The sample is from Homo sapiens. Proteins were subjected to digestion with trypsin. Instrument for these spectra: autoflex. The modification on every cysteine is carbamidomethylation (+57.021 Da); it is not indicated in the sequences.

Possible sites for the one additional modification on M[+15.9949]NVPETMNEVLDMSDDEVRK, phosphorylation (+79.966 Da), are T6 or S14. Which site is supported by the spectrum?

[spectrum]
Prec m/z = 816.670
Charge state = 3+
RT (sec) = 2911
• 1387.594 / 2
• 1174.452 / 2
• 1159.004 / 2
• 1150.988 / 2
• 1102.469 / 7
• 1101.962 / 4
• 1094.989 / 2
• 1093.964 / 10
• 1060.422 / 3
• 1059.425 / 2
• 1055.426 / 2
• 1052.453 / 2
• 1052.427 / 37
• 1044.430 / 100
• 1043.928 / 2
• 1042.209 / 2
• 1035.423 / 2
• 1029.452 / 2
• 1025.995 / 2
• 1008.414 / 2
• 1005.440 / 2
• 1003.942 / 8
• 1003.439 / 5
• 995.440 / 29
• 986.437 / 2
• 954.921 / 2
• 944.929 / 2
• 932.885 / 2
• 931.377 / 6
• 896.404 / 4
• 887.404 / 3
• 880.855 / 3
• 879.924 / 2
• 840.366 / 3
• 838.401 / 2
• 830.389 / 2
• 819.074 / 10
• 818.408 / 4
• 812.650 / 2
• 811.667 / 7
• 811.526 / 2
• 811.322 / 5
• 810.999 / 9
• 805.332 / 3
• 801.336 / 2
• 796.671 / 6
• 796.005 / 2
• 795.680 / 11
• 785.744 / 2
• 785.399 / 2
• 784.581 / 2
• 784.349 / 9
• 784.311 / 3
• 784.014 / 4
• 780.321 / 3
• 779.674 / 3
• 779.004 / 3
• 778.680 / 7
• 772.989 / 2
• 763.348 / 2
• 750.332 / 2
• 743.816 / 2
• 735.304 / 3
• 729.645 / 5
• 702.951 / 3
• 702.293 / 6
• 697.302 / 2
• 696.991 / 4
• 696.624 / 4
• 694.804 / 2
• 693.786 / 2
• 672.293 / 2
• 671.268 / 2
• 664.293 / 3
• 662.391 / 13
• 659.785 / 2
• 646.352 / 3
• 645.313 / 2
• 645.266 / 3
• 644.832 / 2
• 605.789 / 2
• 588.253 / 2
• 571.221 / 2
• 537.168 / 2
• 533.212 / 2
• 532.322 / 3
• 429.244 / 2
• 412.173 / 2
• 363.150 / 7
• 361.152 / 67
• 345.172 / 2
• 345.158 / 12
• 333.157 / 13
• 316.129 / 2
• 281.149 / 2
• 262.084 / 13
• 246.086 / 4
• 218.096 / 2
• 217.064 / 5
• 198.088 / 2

The location is S14: M[+15.9949]NVPETMNEVLDMS[+79.9663]DDEVRK. y14 2+ at 880.855, y8 at 1059.425 and y9 at 1174.452 can be matched with the modification on S14, but not with it on T6.

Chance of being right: 0.99
Fragment assignments: [(198.088, "b2-CH4SO"), (262.084, "b2"), (333.157, "a3"), (361.152, "b3"), (646.352, "y5"), (671.268, "b6-NH3"), (693.786, "y11 2+"), (696.624, "y17 3+"), (729.645, "y18 3+"), (784.014, "precursor-H3PO4 3+"), (784.349, "precursor-H3PO4 3+ isotope"), (801.336, "b7-H2O"), (810.999, "precursor-NH3 3+"), (830.389, "y7-H3PO4"), (880.855, "y14 2+"), (931.377, "y15 2+"), (995.440, "y17-H3PO4 2+"), (1035.423, "y17-H2O 2+"), (1044.430, "y17 2+"), (1059.425, "y8"), (1093.964, "y18 2+"), (1102.469, "b19-H3PO4 2+"), (1150.988, "y19 2+"), (1174.452, "y9")]